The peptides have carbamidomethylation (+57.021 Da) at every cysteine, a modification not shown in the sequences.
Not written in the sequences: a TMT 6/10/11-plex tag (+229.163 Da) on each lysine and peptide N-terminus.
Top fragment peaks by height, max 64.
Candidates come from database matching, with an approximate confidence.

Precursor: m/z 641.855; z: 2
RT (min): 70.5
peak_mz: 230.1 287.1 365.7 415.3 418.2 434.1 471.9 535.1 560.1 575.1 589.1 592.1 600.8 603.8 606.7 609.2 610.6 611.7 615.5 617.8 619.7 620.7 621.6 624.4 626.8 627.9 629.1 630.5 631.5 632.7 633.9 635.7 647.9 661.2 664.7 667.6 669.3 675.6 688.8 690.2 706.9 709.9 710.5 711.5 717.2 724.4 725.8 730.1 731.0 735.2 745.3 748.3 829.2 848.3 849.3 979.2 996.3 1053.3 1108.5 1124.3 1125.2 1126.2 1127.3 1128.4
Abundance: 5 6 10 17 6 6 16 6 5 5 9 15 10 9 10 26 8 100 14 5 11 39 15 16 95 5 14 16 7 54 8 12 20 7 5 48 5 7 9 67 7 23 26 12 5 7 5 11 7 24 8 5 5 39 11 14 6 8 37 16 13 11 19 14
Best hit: GFTSLLMER
Match probability: 99%
Chemical formula: C54[13C]4H96N13[15N]O16S; Monoisotopic mass: 1281.6954 Da; Share of listed intensity explained: 19%; Backbone bonds with an ion: 7 of 8; Observed mass: 1281.695 Da; Stretches of unproven order: M7-E8
Ions assigned:
661.2,y(5)
748.3,y(6)
996.3,y(8)
287.1,b(1)
434.1,b(2)
535.1,b(3)
735.2,b(5)
848.3,b(6)
1108.5,b(8)
717.2,b(5)-H2O
979.2,b(7) or y(8)-NH3
632.7,prec-H2O 2+

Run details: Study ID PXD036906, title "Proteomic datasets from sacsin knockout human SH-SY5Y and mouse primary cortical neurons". Organism of origin: Mus musculus. The protein sample was treated with trypsin for digestion. Fragmentation mode: CID. MS2 resolution: low (0.5 m/z tolerance).